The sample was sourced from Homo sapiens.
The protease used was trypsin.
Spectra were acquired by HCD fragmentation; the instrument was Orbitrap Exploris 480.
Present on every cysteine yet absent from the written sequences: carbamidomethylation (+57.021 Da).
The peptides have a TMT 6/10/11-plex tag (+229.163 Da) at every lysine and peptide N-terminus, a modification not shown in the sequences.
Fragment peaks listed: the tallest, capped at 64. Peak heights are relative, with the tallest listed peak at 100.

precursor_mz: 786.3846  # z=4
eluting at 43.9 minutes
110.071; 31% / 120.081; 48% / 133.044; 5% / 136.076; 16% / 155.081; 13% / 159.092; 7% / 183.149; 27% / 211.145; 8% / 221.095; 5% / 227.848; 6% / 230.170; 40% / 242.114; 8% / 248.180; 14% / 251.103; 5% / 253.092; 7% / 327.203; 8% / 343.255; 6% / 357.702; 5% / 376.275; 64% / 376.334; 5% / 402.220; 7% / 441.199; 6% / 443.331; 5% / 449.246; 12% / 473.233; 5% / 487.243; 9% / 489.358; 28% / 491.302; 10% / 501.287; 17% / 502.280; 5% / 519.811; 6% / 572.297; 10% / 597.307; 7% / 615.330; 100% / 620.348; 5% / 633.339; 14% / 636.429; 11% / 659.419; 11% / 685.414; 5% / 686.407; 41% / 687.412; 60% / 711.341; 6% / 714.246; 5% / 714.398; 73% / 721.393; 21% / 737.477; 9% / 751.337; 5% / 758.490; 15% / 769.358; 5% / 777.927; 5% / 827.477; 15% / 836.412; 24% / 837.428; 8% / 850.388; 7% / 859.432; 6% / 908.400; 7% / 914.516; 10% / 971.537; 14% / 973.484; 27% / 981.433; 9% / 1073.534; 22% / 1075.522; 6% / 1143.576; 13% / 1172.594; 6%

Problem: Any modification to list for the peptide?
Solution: Yes - deamidation on N1.

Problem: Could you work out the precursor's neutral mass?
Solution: Subtract 1.00728 from the m/z and multiply the result by 4: 3141.509 Da.

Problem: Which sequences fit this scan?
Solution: N(+0.98)GVNVISGPIFDYDYDGLHDTEDK 95%

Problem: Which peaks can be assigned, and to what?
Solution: 376.275 y(1) | 491.302 y(2) | 620.348 y(3) | 721.393 y(4) | 836.412 y(5) | 973.484 y(6) | 487.243 y(6)^2 | 1143.576 y(8) | 572.297 y(8)^2 | 711.341 y(10)^2 | 850.388 y(12)^2 | 981.433 y(14)^2 | 402.220 b(2) | 501.287 b(3) | 615.330 b(4) | 714.398 b(5) | 827.477 b(6) | 914.516 b(7) | 971.537 b(8) | 686.407 a(5) | 155.081 GP internal | 183.149 PI-CO internal | 211.145 PI internal | 242.114 SGP internal | 253.092 HD internal | 327.203 NVI internal | 110.071 H immonium | 120.081 F immonium | 136.076 Y immonium | 230.170 tag ion

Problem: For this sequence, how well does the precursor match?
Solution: Referenced to the computed m/z of 786.3869, the error is -2.9 ppm.

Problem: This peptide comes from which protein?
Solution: Autotaxin (ENPP2, Q13822), residues 729 to 752.